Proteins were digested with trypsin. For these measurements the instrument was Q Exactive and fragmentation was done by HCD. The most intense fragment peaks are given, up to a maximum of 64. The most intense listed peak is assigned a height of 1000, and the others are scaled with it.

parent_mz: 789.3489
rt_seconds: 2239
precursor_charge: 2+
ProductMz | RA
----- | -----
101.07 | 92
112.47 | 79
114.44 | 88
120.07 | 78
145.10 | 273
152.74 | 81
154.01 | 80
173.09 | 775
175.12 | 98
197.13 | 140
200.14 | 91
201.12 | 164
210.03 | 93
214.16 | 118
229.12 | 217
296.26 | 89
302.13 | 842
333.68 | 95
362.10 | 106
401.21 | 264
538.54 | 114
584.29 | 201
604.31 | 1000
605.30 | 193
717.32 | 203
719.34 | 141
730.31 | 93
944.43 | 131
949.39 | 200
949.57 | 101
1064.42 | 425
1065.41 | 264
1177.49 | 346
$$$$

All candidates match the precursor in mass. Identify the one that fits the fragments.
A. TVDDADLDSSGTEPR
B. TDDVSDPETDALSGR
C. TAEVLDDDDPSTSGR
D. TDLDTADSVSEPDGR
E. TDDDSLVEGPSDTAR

Option C. Matches among the b and y ions: 3 for A, 1 for B, 9 for C, 1 for D and 1 for E.

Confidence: 99%
Matched peaks: 145.10 -> a2, 173.09 -> b2, 175.12 -> y1, 201.12 -> internal-EV-CO, 229.12 -> internal-EV, 302.13 -> b3, 401.21 -> b4, 604.31 -> y6, 719.34 -> y7, 730.31 -> y14-NH3 2+, 949.39 -> y9, 1064.42 -> y10, 1177.49 -> y11